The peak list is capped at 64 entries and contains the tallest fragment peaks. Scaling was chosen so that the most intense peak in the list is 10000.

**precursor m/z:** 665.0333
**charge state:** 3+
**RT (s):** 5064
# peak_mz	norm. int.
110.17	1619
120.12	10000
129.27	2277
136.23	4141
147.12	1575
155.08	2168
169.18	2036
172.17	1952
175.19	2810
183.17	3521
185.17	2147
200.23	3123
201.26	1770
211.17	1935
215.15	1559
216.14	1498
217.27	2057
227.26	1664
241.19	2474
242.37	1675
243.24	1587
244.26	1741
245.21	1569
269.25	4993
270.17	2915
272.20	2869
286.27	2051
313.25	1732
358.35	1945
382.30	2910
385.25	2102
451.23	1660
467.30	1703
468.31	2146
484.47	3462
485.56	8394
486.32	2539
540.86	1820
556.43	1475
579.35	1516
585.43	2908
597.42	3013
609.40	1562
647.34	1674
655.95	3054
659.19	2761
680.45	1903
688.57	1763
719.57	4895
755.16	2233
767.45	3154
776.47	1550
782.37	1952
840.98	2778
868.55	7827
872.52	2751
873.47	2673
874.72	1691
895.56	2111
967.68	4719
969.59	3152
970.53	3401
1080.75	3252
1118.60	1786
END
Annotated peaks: 175.19 = y1 +R; 272.20 = y2 +P; 385.25 = y3 +L; 609.40 = y5 +SH; 680.45 = y6 +A; 767.45 = y7 +S; 868.55 = y8 +T; 967.68 = y9 +V; 484.47 = y9²⁺; 1080.75 = y10 +L; 540.86 = y10²⁺; 597.42 = y11²⁺ +L; 719.57 = y13²⁺ +PF; 755.16 = y14²⁺ +A; 840.98 = y16²⁺ +GD; 200.23 = b2 +QA; 313.25 = b3 +I; 556.43 = b6 +GDA; 183.17 = b2-NH3; 467.30 = b5-H2O; 468.31 = b5-NH3; 895.56 = b9-H2O; 172.17 = a2; 659.19 = p-H2O³⁺; 110.17 = imm(H); 120.12 = imm(F)
Call: QAIGDAPFLLVTSASHLPR
Confidence in the match: 0.99
Molecular formula: C90H145N25O26; Intensity explained: 47%; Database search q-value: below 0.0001; Order taken from the database: Q1-A2, G4-D5, P7-F8, S15-H16

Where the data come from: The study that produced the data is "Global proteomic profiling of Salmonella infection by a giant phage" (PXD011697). Conditions of this sample: organism: Salmonella enterica serovar Typhimurium; material: cells; medium: M9CA medium with glucose. Digestion of the proteins employed trypsin. Note that the instrument was Orbitrap Fusion Lumos. Fragment tolerance: 0.5 m/z.